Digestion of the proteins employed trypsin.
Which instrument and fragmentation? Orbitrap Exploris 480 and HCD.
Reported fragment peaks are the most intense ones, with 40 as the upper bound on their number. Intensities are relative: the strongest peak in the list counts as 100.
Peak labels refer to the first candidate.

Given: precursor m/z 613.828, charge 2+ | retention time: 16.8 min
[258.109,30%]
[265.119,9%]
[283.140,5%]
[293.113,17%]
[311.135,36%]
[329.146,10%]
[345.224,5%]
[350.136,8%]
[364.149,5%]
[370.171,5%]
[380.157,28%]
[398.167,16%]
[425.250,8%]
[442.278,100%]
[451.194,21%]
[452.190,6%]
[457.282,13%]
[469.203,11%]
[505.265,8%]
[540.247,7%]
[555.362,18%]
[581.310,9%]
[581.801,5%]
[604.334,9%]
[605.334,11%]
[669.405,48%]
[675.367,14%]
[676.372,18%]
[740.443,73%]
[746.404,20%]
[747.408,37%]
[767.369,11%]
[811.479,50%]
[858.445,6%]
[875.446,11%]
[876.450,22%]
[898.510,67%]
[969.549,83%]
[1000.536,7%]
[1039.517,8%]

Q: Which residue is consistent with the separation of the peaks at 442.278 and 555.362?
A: Gap 113.084: leucine or isoleucine (L/I), residue mass 113.084.

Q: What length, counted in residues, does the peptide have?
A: The peptide has 12 residues.

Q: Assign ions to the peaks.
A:
345.224: y3 +AVR
442.278: y4 +P
555.362: y5 +I
669.405: y6 +N
740.443: y7 +A
811.479: y8 +A
898.510: y9 +S
969.549: y10 +A
258.109: b2 +EQ
329.146: b3 +A
425.250: y4-NH3
311.135: b3-H2O
398.167: b4-H2O
469.203: b5-H2O
540.247: b6-H2O
767.369: b8-H2O

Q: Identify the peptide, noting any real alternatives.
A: EQASAANIPAVR
Confidence: very high
Likely interfering peptide: DAYEAAVTDAAK, charge 2, m/z 612.79; its peaks: b3 350.136, y5 505.265, y6 604.334, y7 675.367, y8 746.404, y9 875.446